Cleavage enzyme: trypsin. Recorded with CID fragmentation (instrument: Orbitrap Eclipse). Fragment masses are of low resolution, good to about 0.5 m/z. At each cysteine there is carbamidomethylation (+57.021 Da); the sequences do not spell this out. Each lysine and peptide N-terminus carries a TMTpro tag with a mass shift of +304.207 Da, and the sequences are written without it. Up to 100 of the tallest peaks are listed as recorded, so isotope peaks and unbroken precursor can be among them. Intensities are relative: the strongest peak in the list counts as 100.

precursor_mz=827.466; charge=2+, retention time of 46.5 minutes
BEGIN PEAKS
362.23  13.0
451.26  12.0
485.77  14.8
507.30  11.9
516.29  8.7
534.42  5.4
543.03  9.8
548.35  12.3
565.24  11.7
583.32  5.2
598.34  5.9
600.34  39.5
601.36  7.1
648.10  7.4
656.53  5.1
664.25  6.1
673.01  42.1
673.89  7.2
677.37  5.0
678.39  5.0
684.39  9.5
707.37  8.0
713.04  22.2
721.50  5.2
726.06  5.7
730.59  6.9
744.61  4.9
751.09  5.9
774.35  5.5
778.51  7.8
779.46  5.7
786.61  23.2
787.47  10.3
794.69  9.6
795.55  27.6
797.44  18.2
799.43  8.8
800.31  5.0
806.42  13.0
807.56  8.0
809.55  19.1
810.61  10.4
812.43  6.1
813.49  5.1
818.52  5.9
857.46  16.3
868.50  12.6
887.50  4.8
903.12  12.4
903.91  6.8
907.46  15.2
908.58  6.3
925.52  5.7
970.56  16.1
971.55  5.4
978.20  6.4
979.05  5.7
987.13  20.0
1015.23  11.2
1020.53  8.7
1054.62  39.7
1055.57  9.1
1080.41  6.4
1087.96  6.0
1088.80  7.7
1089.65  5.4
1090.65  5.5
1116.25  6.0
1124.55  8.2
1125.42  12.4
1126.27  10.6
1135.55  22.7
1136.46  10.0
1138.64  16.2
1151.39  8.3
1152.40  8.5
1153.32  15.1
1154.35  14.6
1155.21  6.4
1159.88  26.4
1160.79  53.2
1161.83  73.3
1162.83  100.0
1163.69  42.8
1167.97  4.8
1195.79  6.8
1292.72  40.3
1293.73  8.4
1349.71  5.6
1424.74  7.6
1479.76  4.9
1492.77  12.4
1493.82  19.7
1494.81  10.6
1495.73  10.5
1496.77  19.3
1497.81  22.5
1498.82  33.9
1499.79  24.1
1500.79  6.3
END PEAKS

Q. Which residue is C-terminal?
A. The residue is arginine (R).

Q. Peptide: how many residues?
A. The peptide has 15 residues.

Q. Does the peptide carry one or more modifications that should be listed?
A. None.

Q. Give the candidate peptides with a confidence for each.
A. GPGPALAGEPAGSLR
Reliability: firm
Alternatives: none close

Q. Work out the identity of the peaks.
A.
1292.72 → y14
1054.62 → b9
600.34 → y6
797.44 → b6
857.46 → y9
1138.64 → y12
970.56 → y10
907.46 → b8-H2O
485.77 → y10^2+
362.23 → b1
868.50 → b7
684.39 → b5
1055.57 → b9 13C
516.29 → b3
1293.73 → y14 13C
601.36 → y6 13C
1195.79 → y13
908.58 → b8-H2O 13C
818.52 → precursor-H2O^2+
598.34 → y13^2+
925.52 → b8
971.55 → y10 13C
583.32 → y6-NH3
656.53 → a5
1479.76 → b14